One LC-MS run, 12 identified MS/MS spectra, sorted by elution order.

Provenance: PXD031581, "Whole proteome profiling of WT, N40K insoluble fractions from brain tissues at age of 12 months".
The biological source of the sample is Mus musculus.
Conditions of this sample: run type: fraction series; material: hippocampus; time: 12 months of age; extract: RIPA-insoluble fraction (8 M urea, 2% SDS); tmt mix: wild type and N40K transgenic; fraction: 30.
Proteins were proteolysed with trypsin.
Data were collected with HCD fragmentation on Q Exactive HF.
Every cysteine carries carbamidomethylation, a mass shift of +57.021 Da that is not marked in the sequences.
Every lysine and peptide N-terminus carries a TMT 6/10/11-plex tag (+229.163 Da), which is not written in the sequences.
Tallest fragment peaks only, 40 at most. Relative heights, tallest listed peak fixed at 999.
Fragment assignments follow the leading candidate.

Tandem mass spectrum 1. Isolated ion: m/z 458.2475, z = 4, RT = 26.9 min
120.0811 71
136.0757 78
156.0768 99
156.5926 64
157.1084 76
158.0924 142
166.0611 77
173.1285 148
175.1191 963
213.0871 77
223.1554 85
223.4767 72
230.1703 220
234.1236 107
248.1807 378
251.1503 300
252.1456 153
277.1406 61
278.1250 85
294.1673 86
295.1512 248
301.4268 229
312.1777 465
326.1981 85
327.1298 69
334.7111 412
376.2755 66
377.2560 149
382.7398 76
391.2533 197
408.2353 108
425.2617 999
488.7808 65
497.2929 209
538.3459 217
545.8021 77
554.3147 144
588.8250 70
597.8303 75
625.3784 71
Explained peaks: 175.12 [y1+]; 312.18 [y2+]; 156.59 [y2++]; 425.26 [y3+]; 538.35 [y4+]; 625.38 [y5+]; 157.11 [y1-H2O+]; 158.09 [y1-NH3+]; 294.17 [y2-H2O+]; 295.15 [y2-NH3+]; 408.24 [y3-NH3+]; 334.71 [b4-H3PO4++]; 391.25 [b5-H3PO4++]; 497.29 [b7-H3PO4++]; 554.31 [b8-H3PO4++]; 597.83 [b9-H3PO4++]; 213.09 [internal PD]; 223.16 [internal LH-CO]; 251.15 [internal LH]; 327.13 [internal PDN]; 230.17 [intact tag]
Interpretation: RRGS(ph)LPDNSILHR
How sure: fairly confident, 95%
Other possibilities: none close
Modifications: phosphorylation on S4; Formula: C71[13C]4H130N26[15N]O24P; Species: Mus musculus

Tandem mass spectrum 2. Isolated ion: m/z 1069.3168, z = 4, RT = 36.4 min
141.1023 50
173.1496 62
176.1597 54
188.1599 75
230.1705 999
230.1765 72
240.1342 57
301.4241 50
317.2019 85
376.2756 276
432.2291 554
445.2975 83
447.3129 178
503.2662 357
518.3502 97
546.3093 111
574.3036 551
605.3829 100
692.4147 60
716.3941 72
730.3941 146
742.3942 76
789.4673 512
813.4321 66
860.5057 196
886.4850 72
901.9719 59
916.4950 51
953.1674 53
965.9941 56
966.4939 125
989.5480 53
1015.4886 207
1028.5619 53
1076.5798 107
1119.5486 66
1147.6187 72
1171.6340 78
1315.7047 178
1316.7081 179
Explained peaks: 376.28 [y1+]; 447.31 [y2+]; 518.35 [y3+]; 605.38 [y4+]; 692.41 [y5+]; 789.47 [y6+]; 860.51 [y7+]; 989.55 [y8+]; 1076.58 [y9+]; 1147.62 [y10+]; 1315.70 [y12+]; 1171.63 [y20++]; 317.20 [b1+]; 432.23 [b2+]; 503.27 [b3+]; 574.30 [b4+]; 742.39 [b6+]; 813.43 [b7+]; 1015.49 [b9+]; 730.39 [b11++]; 965.99 [b16++]; 546.31 [a4+]; 240.13 [internal AAP]; 445.30 [internal SK]; 230.17 [intact tag]; 966.49 [b16++ M+1]; 1316.71 [y12+ M+1]
Interpretation: SDAAPAASDSKPSSAEPAPSSKETPAASEAPSSAAK as its M+2 isotope
How sure: confident, 99%
Other possibilities: none close
Modifications: only the fixed ones; Formula: C170[13C]16H303N43[15N]4O66; Species: Mus musculus

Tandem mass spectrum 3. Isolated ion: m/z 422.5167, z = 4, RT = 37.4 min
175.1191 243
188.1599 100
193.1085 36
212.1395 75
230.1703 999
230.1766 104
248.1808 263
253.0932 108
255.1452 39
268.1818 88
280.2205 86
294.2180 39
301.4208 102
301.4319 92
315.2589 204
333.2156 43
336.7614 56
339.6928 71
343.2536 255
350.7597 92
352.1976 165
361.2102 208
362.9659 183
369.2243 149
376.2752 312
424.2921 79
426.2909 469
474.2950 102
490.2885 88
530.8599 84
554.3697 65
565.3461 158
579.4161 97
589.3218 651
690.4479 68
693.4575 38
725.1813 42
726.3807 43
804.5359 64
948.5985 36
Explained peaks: 376.28 [y1+]; 424.29 [y3++]; 361.21 [b1+]; 474.30 [b2+]; 589.32 [b3+]; 726.38 [b4+]; 333.22 [a1+]; 230.17 [intact tag]
Interpretation: MLDHLNKK as its M+1 isotope
How sure: confident, 99%
Other possibilities: none close
Modifications: only the fixed ones; Formula: C67[13C]12H135N16[15N]3O18S; Species: Mus musculus

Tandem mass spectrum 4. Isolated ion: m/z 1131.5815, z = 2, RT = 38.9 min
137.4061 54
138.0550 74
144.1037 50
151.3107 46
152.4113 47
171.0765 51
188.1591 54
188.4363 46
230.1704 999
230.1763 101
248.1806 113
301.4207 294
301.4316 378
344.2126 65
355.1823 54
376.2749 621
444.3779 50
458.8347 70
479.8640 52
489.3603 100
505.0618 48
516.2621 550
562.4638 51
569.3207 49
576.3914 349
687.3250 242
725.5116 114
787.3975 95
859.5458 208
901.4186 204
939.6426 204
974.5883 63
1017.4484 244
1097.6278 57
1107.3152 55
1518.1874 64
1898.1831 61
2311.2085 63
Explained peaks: 376.27 [y1+]; 489.36 [y2+]; 576.39 [y3+]; 859.55 [y6+]; 344.21 [b2+]; 516.26 [b4+]; 687.33 [b6+]; 901.42 [b8+]; 230.17 [intact tag]
Interpretation: GGGDGNVDDTGNNPSVSLK as its M+1 isotope
How sure: fairly confident, 90%
Other possibilities: none close
Modifications: only the fixed ones; Formula: C87[13C]8H155N25[15N]2O36; Species: Mus musculus

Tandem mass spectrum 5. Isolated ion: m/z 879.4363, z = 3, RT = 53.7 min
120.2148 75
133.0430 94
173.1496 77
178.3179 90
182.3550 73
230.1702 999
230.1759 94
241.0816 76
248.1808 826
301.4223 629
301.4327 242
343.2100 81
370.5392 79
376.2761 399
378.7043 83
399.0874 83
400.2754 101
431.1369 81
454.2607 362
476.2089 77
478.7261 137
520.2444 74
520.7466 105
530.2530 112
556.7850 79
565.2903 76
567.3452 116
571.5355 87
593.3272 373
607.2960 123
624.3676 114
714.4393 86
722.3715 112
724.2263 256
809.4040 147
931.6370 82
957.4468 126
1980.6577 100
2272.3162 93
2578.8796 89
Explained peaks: 376.28 [y1+]; 593.33 [y3+]; 722.37 [y4+]; 809.40 [y5+]; 454.26 [b2+]; 567.35 [b3+]; 624.37 [b4+]; 478.73 [b7++]; 607.30 [b10++]; 520.24 [b8-H2O++]; 133.04 [Imm-C(cam)]; 230.17 [intact tag]; 520.75 [b8-H2O++ M+1]
Interpretation: SHLGCGDTVGLIEEQSEGCK as its M+2 isotope
How sure: fairly confident, 85%
Other possibilities: SHLGCGDTVGLIEEQ(deam)SEGCK as its M+1 isotope [doubtful, 5%]
Modifications: only the fixed ones; Formula: C103[13C]8H182N28[15N]2O39S2; Species: Mus musculus

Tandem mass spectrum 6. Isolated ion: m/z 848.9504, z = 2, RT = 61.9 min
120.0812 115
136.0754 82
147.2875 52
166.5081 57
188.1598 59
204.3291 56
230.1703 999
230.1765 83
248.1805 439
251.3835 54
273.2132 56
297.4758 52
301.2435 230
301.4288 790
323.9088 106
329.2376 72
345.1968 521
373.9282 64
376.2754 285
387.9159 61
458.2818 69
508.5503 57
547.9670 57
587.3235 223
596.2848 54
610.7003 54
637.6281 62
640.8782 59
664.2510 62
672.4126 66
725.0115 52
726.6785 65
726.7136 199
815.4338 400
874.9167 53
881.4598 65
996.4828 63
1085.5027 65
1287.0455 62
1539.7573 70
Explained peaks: 376.28 [y1+]; 881.46 [y6+]; 996.48 [y7+]; 345.20 [b1+]; 458.28 [b2+]; 587.32 [b3+]; 815.43 [b5+]; 230.17 [intact tag]
Interpretation: DLELDASSMEK as its M+1 isotope
How sure: confident, 99%
Other possibilities: none close
Modifications: only the fixed ones; Formula: C66[13C]8H124N14[15N]2O26S; Species: Mus musculus

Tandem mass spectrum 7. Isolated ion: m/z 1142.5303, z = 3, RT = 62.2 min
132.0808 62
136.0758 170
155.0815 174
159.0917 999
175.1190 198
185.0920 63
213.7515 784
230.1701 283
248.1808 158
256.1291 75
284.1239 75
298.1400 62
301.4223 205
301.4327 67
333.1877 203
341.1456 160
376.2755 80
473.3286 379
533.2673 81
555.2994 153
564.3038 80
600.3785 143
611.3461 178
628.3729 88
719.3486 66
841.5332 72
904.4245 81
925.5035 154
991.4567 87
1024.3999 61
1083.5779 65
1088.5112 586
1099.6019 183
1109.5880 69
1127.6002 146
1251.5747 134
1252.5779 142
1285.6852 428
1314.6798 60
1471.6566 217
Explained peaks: 175.12 [y1+]; 333.19 [y3+]; 533.27 [y5+]; 719.35 [y6+]; 904.42 [y9+]; 991.46 [y10+]; 1088.51 [y11+]; 1251.57 [y12+]; 1471.66 [y14+]; 628.37 [b5+]; 925.50 [b8+]; 1127.60 [b10+]; 564.30 [b10++]; 611.35 [b5-NH3+]; 1109.59 [b10-H2O+]; 555.30 [b10-H2O++]; 1252.58 [b24-NH3++]; 600.38 [a5+]; 1099.60 [a10+]; 155.08 [internal PG]; 185.09 [internal PS]; 284.12 [internal PGE]; 298.14 [internal PAE]; 341.15 [internal PGEG]; 136.08 [Imm-Y]; 159.09 [Imm-W]; 230.17 [intact tag]
Interpretation: GRGGAPAETTWPGEGAGGDGYYPSGGAWAEASR as its M+1 isotope
How sure: fairly confident, 90%
Other possibilities: none close
Modifications: only the fixed ones; Formula: C146[13C]4H215N42[15N]O50; Species: Mus musculus

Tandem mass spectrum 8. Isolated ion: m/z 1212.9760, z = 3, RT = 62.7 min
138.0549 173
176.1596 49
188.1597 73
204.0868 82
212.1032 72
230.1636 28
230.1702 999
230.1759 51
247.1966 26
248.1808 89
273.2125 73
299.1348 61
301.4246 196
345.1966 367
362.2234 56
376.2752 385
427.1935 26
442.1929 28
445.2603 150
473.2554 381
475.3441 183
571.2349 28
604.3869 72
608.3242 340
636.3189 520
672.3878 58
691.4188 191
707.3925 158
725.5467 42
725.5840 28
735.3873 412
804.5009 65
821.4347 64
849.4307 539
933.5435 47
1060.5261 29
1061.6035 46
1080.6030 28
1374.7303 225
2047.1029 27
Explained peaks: 376.28 [y1+]; 475.34 [y2+]; 604.39 [y3+]; 691.42 [y4+]; 804.50 [y5+]; 933.54 [y6+]; 1061.60 [y7+]; 1374.73 [y10+]; 345.20 [b1+]; 473.26 [b2+]; 636.32 [b3+]; 735.39 [b4+]; 849.43 [b5+]; 1060.53 [b7+]; 445.26 [a2+]; 608.32 [a3+]; 707.39 [a4+]; 821.43 [a5+]; 212.10 [internal NP]; 299.13 [internal PNS]; 427.19 [internal PNSQ]; 442.19 [internal PSEQ]; 571.23 [internal PSEQE]; 672.39 [internal GQEK]; 230.17 [intact tag]
Interpretation: DQYVNPNSQTTLGQEKPSEQEISEVK as its M+1 isotope
How sure: fairly confident, 90%
Other possibilities: DQYVNPNSQTTLGQ(deam)EKPSEQEISEVK [doubtful, 10%]
Modifications: only the fixed ones; Formula: C148[13C]12H258N37[15N]3O55; Species: Mus musculus

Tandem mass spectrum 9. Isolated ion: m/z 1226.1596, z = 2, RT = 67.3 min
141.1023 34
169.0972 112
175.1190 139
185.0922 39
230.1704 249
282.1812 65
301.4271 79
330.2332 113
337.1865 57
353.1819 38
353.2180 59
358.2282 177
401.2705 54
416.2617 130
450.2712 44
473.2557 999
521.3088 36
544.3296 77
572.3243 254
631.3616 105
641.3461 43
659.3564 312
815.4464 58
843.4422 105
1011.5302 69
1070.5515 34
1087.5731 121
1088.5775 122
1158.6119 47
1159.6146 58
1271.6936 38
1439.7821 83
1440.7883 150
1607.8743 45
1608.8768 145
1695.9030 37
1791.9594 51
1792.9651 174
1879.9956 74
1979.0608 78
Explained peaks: 175.12 [y1+]; 416.26 [y3+]; 1087.57 [y10+]; 1158.61 [y11+]; 1271.69 [y12+]; 1439.78 [y14+]; 1607.87 [y16+]; 1791.96 [y18+]; 358.23 [b1+]; 473.26 [b2+]; 572.32 [b3+]; 659.36 [b4+]; 843.44 [b6+]; 1011.53 [b8+]; 1070.55 [y10-NH3+]; 641.35 [b4-H2O+]; 330.23 [a1+]; 544.33 [a3+]; 631.36 [a4+]; 815.45 [a6+]; 141.10 [internal PA-CO]; 169.10 [internal PA]; 185.09 [internal SP]; 282.18 [internal PAL]; 337.19 [internal PAPA]; 353.18 [internal PSPA]; 353.22 [internal APAL]; 450.27 [internal PAPAL]; 521.31 [internal PAPALA]; 230.17 [intact tag]; 1088.58 [y10+ M+1]; 1159.61 [y11+ M+1]; 1440.79 [y14+ M+1]; 1608.88 [y16+ M+1]; 1792.97 [y18+ M+1]
Interpretation: QDVSPSPAPALAPASTSVEQLR as its M+1 isotope
How sure: confident, 99%
Other possibilities: none close
Modifications: only the fixed ones; Formula: C103[13C]4H177N28[15N]O36

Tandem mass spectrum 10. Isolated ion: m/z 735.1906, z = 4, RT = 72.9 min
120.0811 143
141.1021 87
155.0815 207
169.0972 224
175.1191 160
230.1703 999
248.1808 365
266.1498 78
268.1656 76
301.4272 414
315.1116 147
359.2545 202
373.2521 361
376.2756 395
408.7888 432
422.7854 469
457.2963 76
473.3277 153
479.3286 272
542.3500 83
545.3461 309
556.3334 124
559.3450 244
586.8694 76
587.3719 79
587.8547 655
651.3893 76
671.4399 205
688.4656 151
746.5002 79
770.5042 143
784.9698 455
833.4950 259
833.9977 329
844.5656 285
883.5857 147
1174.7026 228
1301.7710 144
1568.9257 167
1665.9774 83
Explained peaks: 376.28 [y1+]; 688.47 [y4+]; 586.87 [y9++]; 1301.77 [y10+]; 651.39 [y10++]; 1568.93 [y13+]; 784.97 [y13++]; 1665.98 [y14+]; 833.50 [y14++]; 373.25 [b3++]; 844.57 [b4+]; 422.79 [b4++]; 479.33 [b5++]; 559.35 [b6++]; 1174.70 [b7+]; 587.85 [b7++]; 671.44 [y4-NH3+]; 770.50 [y5-NH3+]; 883.59 [y6-NH3+]; 141.10 [internal PA-CO]; 155.08 [internal GP]; 169.10 [internal PA]; 266.15 [internal PPA]; 268.17 [internal PAV]; 315.11 [internal CGP]; 230.17 [intact tag]; 587.37 [y9++ M+1]; 834.00 [y14++ M+1]
Interpretation: KGTVLCGPPPAVENASLVGVRK as its M+1 isotope
How sure: confident, 99%
Other possibilities: none close
Modifications: only the fixed ones; Formula: C122[13C]12H229N32[15N]3O35S; Species: Mus musculus

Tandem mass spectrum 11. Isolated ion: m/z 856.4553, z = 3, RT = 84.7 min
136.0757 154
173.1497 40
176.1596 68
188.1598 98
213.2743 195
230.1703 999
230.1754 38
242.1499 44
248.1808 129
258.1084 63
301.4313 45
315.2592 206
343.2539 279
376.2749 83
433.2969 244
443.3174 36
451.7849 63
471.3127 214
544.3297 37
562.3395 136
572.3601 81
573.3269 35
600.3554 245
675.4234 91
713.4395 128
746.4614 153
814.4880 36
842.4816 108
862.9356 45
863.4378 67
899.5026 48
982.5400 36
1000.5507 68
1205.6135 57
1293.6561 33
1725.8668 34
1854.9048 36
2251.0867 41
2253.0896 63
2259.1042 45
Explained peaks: 376.27 [y1+]; 433.30 [y2+]; 562.34 [y3+]; 675.42 [y4+]; 746.46 [y5+]; 451.78 [y6++]; 573.33 [y8++]; 862.94 [y13++]; 343.25 [b1+]; 471.31 [b2+]; 600.36 [b3+]; 713.44 [b4+]; 842.48 [b5+]; 899.50 [b6+]; 1000.55 [b7+]; 544.33 [y3-H2O+]; 982.54 [b7-H2O+]; 315.26 [a1+]; 443.32 [a2+]; 572.36 [a3+]; 814.49 [a5+]; 258.11 [internal QE]; 136.08 [Imm-Y]; 230.17 [intact tag]; 863.44 [y13++ M+1]
Interpretation: LQELEGTYEENERALEGK as its M+1 isotope
How sure: confident, 99%
Other possibilities: none close
Modifications: only the fixed ones; Formula: C105[13C]8H182N26[15N]2O39; Species: Mus musculus

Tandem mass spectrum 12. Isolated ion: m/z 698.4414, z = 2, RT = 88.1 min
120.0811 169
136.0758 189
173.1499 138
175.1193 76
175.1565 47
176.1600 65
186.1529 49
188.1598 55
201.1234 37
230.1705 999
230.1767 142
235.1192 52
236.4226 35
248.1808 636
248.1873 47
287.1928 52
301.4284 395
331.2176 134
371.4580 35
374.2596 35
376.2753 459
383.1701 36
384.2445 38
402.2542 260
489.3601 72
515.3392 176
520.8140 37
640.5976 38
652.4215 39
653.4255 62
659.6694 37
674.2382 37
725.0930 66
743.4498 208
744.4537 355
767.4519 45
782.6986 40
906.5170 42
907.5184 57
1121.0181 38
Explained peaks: 376.28 [y1+]; 489.36 [y2+]; 652.42 [y3+]; 767.45 [y4+]; 331.22 [b1+]; 402.25 [b2+]; 515.34 [b3+]; 743.45 [b5+]; 906.52 [b6+]; 384.24 [b2-H2O+]; 374.26 [a2+]; 136.08 [Imm-Y]; 230.17 [intact tag]; 653.43 [y3+ M+1]; 744.45 [b5+ M+1]; 907.52 [b6+ M+1]
Interpretation: TALLDYIK as its M+1 isotope
How sure: confident, 99%
Other possibilities: none close
Modifications: only the fixed ones; Formula: C60[13C]8H113N11[15N]2O17; Species: Mus musculus